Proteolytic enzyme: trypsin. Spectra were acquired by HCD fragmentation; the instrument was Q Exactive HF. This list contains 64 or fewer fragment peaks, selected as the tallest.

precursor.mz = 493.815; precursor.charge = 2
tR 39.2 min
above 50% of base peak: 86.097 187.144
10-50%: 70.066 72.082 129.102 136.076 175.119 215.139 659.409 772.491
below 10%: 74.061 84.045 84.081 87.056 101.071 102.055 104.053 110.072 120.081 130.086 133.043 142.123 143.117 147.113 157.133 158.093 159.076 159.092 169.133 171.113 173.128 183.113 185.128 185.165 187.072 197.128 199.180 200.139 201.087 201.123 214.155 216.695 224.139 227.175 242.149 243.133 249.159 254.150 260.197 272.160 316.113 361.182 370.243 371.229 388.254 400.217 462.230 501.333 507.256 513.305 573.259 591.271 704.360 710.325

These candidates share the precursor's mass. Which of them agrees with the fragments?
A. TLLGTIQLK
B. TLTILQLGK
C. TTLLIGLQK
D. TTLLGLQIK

A: TLLGTIQLK.

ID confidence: almost certain
Ions assigned: 74.061 -> a1; 84.045 -> immonium Q-NH3; 84.081 -> immonium K-NH3; 86.097 -> immonium L/I; 101.071 -> immonium Q; 129.102 -> y1-H2O; 130.086 -> y1-NH3; 143.117 -> int LG-CO; 147.113 -> y1; 159.076 -> int GT; 171.113 -> int LG; 187.144 -> a2; 197.128 -> b2-H2O; 199.180 -> int LL-CO; 214.155 -> int IQ-CO; 215.139 -> b2; 227.175 -> int LL; 242.149 -> int IQ; 254.150 -> int LGT-H2O; 260.197 -> y2; 272.160 -> int LGT; 370.243 -> y3-H2O; 371.229 -> y3-NH3; 388.254 -> y3; 400.217 -> int GTIQ; 659.409 -> y6; 772.491 -> y7
Apparently also in the isolation window: LTDAEMLLETGER, 3+, precursor 493.24. Ions: 175.119 -> y1; 361.182 -> y3; 462.230 -> y4; 591.271 -> y5; 704.360 -> y6